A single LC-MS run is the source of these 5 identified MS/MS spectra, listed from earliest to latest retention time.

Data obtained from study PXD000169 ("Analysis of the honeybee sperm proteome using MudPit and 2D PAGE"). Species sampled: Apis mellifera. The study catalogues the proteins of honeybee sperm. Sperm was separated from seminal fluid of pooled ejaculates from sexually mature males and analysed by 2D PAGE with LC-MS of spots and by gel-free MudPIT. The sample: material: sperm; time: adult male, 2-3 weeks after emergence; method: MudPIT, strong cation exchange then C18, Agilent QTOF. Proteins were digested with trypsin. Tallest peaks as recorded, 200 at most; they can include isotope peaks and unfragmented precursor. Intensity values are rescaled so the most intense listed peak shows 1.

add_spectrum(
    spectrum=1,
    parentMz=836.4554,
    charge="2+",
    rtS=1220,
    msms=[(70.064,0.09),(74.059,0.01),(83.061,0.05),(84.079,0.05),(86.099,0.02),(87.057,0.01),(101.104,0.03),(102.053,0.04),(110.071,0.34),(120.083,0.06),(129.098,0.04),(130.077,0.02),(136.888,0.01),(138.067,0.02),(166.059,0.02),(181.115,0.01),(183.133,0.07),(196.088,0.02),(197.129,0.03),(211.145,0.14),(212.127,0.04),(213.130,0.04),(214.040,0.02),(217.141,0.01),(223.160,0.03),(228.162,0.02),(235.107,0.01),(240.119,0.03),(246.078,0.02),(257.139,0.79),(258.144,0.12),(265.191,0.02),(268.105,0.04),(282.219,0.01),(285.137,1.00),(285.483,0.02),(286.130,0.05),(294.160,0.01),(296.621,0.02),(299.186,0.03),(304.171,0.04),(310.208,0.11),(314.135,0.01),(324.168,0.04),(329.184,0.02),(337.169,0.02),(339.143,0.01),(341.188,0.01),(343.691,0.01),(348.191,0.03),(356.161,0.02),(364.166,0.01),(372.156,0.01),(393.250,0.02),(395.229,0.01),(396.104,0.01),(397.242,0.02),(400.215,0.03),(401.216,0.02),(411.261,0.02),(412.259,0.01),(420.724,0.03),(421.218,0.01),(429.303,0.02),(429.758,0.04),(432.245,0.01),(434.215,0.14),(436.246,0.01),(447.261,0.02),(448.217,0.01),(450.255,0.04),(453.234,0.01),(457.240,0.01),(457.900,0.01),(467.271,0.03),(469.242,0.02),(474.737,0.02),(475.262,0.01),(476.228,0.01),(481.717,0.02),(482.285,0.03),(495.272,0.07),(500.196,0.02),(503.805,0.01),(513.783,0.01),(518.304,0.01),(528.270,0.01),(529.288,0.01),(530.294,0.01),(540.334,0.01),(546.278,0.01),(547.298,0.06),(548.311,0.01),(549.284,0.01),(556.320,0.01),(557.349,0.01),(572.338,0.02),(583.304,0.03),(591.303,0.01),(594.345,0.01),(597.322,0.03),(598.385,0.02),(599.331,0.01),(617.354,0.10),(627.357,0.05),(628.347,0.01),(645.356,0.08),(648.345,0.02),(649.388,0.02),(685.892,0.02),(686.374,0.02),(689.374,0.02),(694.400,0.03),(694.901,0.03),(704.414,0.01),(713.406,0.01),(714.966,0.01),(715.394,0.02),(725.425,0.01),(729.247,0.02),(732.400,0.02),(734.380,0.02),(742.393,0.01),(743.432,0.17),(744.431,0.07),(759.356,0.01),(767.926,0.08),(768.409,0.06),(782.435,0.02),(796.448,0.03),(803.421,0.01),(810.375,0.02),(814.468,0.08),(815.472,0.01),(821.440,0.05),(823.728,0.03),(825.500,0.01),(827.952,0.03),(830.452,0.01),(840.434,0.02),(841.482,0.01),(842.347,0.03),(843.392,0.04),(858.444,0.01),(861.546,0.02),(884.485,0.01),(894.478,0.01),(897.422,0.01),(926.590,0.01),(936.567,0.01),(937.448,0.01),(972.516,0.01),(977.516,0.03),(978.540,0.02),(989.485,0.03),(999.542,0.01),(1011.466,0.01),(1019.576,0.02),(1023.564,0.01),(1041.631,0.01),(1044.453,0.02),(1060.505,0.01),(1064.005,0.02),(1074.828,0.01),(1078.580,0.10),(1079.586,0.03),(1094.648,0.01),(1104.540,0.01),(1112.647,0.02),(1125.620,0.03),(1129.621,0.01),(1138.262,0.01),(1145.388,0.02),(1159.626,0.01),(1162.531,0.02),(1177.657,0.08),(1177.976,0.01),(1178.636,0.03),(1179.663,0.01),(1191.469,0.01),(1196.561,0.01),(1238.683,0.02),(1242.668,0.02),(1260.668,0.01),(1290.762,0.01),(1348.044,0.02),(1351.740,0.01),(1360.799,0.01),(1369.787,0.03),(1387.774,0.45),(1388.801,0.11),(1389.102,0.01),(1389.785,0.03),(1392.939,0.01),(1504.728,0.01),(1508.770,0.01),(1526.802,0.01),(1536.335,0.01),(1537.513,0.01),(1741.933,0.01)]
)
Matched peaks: 70.064 [imm(P)]; 74.059 [imm(T)]; 84.079 [imm(K-17)]; 86.099 [imm(L/I)]; 102.053 [imm(E)]; 110.071 [imm(H)]; 120.083 [imm(F)]; 197.129 [int. PV]; 211.145 [int. PL]; 235.107 [int. YA]; 257.139 [a2]; 258.144 [y2-18]; 285.137 [b2]; 310.208 [int. PLV]; 329.184 [y3-18]; 364.166 [b3-18]; 397.242 [int. PVIS]; 411.261 [int. PLVT]; 412.259 [int. PLVT+i]; 420.724 [b7-18^2]; 434.215 [y4]; 467.271 [a4]; 495.272 [b4]; 513.783 [b9^2]; 529.288 [y5-18]; 530.294 [y5-17]; 547.298 [y5]; 548.311 [y5+i]; 594.345 [b5]; 597.322 [int. PVISAE]; 628.347 [y6-18]; 645.356 [int. PLVTYA]; 685.892 [y13-17^2]; 694.400 [y13^2]; 694.901 [y13^2+i]; 725.425 [y7-18]; 743.432 [y7]; 744.431 [y7+i]; 767.926 [y14^2]; 796.448 [y8-18]; 814.468 [y8]; 815.472 [y8+i]; 827.952 [precursor-17^2]; 830.452 [a7]; 840.434 [b7-18]; 858.444 [b7]; 977.516 [y9]; 1078.580 [y10]; 1079.586 [y10+i]; 1125.620 [b10]; 1159.626 [y11-18]; 1177.657 [y11]; 1238.683 [b11]; 1290.762 [y12]; 1369.787 [y13-18]; 1387.774 [y13]
Top hit: HFPLVTYAPVISAEK (99%)
Precursor error: -4.2 ppm; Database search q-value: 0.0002; Specificity: one end was not made by the enzyme

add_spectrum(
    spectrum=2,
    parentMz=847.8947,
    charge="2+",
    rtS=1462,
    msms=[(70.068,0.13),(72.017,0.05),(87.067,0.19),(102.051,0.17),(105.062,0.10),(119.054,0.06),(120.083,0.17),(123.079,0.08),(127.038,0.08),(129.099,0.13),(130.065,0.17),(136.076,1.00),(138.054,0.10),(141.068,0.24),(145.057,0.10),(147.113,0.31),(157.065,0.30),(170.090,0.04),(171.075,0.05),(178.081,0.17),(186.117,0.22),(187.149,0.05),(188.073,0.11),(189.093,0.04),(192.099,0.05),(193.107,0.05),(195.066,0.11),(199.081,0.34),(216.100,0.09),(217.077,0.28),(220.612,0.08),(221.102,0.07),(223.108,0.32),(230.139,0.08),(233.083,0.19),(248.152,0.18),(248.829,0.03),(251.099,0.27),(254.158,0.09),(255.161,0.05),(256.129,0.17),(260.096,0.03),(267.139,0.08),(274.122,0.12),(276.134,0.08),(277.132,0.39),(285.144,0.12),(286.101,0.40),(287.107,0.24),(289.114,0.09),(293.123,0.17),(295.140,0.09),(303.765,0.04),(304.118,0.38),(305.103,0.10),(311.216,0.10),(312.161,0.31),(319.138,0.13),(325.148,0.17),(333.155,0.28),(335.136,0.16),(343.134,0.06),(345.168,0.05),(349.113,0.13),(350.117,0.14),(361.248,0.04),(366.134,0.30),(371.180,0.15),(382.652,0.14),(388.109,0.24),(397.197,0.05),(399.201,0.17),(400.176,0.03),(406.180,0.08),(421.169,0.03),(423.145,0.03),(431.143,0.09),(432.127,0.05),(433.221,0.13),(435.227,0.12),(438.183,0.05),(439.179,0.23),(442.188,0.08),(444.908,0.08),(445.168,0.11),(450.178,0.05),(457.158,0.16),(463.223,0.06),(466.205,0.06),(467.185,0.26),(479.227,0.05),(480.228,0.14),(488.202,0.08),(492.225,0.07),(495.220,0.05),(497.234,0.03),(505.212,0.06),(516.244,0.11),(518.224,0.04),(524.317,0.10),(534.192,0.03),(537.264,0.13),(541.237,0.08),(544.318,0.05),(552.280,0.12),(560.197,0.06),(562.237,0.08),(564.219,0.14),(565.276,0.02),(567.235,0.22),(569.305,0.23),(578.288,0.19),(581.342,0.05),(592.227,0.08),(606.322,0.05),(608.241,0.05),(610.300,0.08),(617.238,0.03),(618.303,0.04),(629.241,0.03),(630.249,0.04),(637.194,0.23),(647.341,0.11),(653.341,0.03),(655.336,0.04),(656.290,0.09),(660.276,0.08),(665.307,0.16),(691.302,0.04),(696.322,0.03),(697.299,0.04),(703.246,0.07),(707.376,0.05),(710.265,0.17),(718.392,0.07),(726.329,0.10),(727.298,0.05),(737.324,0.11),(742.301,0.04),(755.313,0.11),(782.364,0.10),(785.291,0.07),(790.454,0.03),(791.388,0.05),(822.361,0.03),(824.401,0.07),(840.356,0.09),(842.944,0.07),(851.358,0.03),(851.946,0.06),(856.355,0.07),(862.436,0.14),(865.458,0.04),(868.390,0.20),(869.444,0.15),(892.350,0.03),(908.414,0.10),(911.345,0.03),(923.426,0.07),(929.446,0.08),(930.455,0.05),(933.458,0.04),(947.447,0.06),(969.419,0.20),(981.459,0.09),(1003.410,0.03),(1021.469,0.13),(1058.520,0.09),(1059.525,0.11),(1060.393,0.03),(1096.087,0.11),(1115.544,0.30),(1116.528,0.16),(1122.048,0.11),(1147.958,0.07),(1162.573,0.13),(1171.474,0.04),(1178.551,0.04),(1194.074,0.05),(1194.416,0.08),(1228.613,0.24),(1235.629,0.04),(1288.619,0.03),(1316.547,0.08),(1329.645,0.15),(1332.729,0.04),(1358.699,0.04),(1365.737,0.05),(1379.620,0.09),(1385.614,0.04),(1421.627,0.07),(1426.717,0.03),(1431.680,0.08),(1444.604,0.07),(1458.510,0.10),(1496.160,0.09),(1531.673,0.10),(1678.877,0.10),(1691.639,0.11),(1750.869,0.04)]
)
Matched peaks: 120.083 [imm(F)]; 136.076 [imm(Y)]; 147.113 [y1]; 223.108 [a2]; 233.083 [b2-18]; 248.152 [y2]; 251.099 [b2]; 286.101 [int. SDT-18]; 304.118 [int. SDT]; 361.248 [y3]; 366.134 [b3]; 439.179 [a4]; 467.185 [b4]; 524.317 [y4]; 562.237 [b5-18]; 653.341 [y5]; 665.307 [y11^2]; 782.364 [y6]; 929.446 [y7]; 930.455 [y7+i]; 1058.520 [y8]; 1059.525 [y8+i]; 1115.544 [y9]; 1171.474 [b10]; 1228.613 [y10]; 1316.547 [b11-18]; 1329.645 [y11]; 1426.717 [y12-18]; 1531.673 [y13]
Top hit: YSDTLGEFEEYITK (99%)
Precursor error: +1.5 ppm; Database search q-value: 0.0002; From protein: Ornithine aminotransferase, mitochondrial (410582, A0A7M7IW91); Location: 105-118; Specificity: one end was not made by the enzyme

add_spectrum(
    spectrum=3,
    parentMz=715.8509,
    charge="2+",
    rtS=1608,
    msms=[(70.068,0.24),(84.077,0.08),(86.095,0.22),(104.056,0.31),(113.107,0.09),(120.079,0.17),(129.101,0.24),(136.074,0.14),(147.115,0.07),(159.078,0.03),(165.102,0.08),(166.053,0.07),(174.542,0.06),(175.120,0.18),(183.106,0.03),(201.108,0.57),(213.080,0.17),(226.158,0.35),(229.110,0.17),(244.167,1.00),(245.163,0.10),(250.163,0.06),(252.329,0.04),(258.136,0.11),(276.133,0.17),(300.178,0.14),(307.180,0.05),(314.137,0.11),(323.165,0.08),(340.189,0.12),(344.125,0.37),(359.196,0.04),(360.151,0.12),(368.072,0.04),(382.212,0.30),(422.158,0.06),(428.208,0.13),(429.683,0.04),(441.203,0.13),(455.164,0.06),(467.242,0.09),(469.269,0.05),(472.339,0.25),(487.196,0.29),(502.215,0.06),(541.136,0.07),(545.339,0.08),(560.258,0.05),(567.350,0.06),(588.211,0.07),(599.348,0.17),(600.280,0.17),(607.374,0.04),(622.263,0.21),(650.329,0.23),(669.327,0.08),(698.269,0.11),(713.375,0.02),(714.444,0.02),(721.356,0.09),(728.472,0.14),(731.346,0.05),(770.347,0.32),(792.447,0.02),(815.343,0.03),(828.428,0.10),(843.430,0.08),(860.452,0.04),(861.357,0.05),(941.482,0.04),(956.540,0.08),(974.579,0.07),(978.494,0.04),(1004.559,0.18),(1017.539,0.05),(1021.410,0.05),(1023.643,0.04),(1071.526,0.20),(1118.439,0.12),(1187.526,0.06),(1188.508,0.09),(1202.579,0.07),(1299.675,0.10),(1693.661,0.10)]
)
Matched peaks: 70.068 [imm(P)]; 86.095 [imm(L/I)]; 104.056 [a1]; 129.101 [y1-18]; 147.115 [y1]; 201.108 [a2]; 226.158 [y2-18]; 229.110 [b2]; 244.167 [y2]; 344.125 [int. PMD]; 359.196 [y3]; 360.151 [b3]; 567.350 [y5-18]; 650.329 [y11^2]; 843.430 [y7]; 956.540 [y8]; 1071.526 [y9]; 1187.526 [b10]; 1202.579 [y10]; 1299.675 [y11]
Top hit: MPMDIEEILDPK (99%)
Precursor error: +2.8 ppm; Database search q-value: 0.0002; From protein: Dynein beta chain, ciliary (LOC411894, A0A7M7IJG5); Location: 169-180; Specificity: one end was not made by the enzyme

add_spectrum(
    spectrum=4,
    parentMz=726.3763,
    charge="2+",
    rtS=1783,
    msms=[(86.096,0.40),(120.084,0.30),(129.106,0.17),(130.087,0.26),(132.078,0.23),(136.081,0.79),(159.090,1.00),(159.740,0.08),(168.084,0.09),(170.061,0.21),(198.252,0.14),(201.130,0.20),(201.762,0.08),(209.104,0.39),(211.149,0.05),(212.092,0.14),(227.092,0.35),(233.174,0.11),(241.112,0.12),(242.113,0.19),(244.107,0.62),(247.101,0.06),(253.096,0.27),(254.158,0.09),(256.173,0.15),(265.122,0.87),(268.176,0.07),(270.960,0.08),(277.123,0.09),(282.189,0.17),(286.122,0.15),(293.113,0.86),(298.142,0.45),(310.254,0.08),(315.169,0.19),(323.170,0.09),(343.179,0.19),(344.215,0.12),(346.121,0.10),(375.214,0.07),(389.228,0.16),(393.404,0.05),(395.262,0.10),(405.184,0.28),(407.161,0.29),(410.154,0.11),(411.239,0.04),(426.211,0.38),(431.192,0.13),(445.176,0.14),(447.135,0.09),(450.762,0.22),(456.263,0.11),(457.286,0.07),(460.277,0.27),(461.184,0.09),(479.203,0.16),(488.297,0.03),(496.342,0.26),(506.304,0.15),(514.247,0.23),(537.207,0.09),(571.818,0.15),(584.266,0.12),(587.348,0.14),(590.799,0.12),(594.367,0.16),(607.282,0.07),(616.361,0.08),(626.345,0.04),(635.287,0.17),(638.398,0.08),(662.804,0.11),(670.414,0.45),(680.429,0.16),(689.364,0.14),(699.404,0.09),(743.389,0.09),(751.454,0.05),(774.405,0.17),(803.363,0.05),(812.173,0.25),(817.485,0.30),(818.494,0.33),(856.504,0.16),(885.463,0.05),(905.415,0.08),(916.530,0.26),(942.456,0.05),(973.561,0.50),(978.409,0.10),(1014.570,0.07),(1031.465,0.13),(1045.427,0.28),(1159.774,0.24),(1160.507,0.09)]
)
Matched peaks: 86.096 [imm(L/I)]; 130.087 [y1-17]; 136.081 [a1]; 159.090 [imm(W)]; 265.122 [a2]; 293.113 [b2]; 343.179 [int. WGV]; 389.228 [y3]; 395.262 [int. PIAL]; 457.286 [int. VFPI]; 460.277 [y4]; 461.184 [b3-18]; 479.203 [b3]; 571.818 [y10-17^2]; 607.282 [a5]; 635.287 [b5]; 670.414 [y6]; 817.485 [y7]; 916.530 [y8]; 973.561 [y9]
Top hit: YEWGVFPIALEK (99%)
Precursor error: -8.0 ppm; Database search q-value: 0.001; From protein: Parkin coregulated gene protein homolog (552767, A0A7M7R9L8); Location: 63-74; Specificity: one end was not made by the enzyme

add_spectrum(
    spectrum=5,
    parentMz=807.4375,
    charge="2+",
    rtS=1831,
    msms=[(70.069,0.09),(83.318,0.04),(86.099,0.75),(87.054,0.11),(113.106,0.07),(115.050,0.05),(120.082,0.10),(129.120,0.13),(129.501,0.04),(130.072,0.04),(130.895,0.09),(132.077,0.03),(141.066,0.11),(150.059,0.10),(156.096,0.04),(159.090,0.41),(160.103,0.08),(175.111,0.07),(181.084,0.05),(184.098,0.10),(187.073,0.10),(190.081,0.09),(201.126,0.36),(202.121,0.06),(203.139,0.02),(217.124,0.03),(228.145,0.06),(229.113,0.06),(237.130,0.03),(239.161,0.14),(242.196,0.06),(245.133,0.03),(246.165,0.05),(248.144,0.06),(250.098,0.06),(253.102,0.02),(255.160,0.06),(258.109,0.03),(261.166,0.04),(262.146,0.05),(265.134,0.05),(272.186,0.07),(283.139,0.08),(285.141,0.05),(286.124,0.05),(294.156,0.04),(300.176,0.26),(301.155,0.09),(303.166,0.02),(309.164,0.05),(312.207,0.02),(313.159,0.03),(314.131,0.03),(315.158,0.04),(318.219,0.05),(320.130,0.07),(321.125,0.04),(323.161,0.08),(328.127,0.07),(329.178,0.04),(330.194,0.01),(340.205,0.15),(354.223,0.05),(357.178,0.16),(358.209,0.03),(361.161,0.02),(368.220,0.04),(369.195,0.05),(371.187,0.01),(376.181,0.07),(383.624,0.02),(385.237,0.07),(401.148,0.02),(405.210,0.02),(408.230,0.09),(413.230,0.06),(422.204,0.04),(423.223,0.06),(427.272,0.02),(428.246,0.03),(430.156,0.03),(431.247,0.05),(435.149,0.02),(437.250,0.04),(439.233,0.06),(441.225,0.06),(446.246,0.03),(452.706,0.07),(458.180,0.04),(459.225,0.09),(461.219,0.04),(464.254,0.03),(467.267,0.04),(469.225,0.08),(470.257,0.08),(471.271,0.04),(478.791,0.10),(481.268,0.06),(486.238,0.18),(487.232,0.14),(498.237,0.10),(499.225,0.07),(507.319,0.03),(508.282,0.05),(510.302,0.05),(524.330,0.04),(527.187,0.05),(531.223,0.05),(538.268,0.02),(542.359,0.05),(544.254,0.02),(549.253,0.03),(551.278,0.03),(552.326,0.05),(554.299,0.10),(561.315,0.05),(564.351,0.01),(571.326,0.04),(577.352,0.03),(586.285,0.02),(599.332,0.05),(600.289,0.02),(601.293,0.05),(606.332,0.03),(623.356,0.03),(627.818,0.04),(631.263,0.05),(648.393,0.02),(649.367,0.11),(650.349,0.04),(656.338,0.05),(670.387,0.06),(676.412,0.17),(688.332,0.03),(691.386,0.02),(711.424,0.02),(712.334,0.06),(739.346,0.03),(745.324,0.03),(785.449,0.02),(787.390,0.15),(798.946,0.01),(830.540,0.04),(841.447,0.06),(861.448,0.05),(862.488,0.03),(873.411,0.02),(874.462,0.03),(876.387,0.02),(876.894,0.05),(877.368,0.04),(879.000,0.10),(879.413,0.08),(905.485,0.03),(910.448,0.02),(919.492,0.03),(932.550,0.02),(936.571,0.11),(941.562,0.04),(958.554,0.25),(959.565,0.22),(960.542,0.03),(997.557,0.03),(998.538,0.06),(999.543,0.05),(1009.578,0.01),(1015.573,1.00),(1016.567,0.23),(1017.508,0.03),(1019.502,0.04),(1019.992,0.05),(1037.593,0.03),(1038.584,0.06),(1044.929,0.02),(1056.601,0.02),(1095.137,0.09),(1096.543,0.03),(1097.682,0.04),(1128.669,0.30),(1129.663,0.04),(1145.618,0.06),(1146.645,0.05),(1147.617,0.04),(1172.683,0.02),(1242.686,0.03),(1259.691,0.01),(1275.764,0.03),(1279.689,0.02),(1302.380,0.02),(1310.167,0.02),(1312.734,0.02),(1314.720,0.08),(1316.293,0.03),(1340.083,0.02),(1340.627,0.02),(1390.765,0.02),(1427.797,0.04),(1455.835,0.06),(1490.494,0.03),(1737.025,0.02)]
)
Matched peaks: 86.099 [imm(L/I)]; 87.054 [imm(N)]; 120.082 [imm(F)]; 159.090 [imm(W)]; 187.073 [b2]; 228.145 [y2-18]; 246.165 [y2]; 283.139 [int. PNA]; 431.247 [y8^2]; 464.254 [y4]; 471.271 [y9-17^2]; 486.238 [b4]; 508.282 [y10^2]; 571.326 [a5]; 577.352 [y5]; 599.332 [b5]; 649.367 [y12-17^2]; 656.338 [b6]; 676.412 [y6]; 798.946 [precursor-17^2]; 941.562 [y9-17]; 958.554 [y9]; 959.565 [y9+i]; 998.538 [y10-17]; 999.543 [y10-17+i]; 1015.573 [y10]; 1016.567 [y10+i]; 1019.502 [b10-18]; 1128.669 [y11]; 1129.663 [y11+i]; 1314.720 [y12]; 1427.797 [y13]
Top hit: GEIWLGPNAVLAFAR (99%)
Precursor error: -7.5 ppm; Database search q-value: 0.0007; From protein: L-2-hydroxyglutarate dehydrogenase, mitochondrial (410999, A0A7M7GZX1); Location: 312-326; Specificity: one end was not made by the enzyme